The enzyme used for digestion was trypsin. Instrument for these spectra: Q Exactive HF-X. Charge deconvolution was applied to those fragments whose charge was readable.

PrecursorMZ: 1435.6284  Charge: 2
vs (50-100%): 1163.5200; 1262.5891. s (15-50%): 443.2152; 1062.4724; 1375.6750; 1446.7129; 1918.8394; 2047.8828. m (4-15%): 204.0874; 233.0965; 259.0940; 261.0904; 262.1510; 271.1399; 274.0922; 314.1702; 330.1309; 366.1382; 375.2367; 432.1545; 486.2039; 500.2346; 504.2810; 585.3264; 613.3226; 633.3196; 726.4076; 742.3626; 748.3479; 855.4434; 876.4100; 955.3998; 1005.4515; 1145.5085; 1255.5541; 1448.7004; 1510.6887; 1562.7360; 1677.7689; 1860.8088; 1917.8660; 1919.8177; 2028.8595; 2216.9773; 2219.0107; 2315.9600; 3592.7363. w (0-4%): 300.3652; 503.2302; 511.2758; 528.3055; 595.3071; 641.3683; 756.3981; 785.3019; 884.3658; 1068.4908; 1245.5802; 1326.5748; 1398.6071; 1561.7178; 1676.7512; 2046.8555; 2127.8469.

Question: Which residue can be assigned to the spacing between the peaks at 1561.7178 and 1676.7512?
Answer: Between the peaks lies a gap of 115.0334, matching aspartate (D), for which the residue mass is 115.0269.

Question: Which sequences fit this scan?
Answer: IAEEIGIEGS[+79.9663]DDDALVTGEQDEELSR (prob. 99%)

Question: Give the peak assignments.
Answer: [(259.09, "EE internal"), (262.15, "y2"), (314.17, "b3"), (330.13, "AEE internal"), (375.24, "y3"), (443.22, "b4"), (504.28, "y4"), (585.33, "a6"), (595.31, "b6-H2O"), (613.32, "b6"), (633.32, "y5"), (726.41, "b7"), (748.35, "y6"), (855.44, "b8"), (876.41, "y7"), (1005.45, "y8"), (1062.47, "y9"), (1145.51, "y10-H2O"), (1163.52, "y10"), (1245.58, "y11-NH3"), (1262.59, "y11"), (1326.57, "b13-H3PO4"), (1375.68, "y12"), (1446.71, "y13"), (1510.69, "b15-H3PO4"), (1561.72, "y14"), (1676.75, "y15"), (1677.77, "y15 13C"), (1860.81, "y17-H3PO4"), (2046.86, "y19-H3PO4"), (2127.85, "y19-NH3"), (2216.98, "y21-H3PO4")]

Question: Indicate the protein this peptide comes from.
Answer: PAX3- and PAX7-binding protein 1 (PAXBP1, Q9Y5B6), residues 286 to 311.

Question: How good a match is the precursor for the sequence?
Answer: That is an error of +1.1 ppm, since the calculated m/z is 1435.6268.

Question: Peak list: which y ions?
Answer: y2, y3, y4, y5, y6, y7, y8, y9, y10, y11, y12, y13, y14 and y15.

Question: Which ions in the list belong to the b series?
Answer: b3, b4, b6, b7 and b8.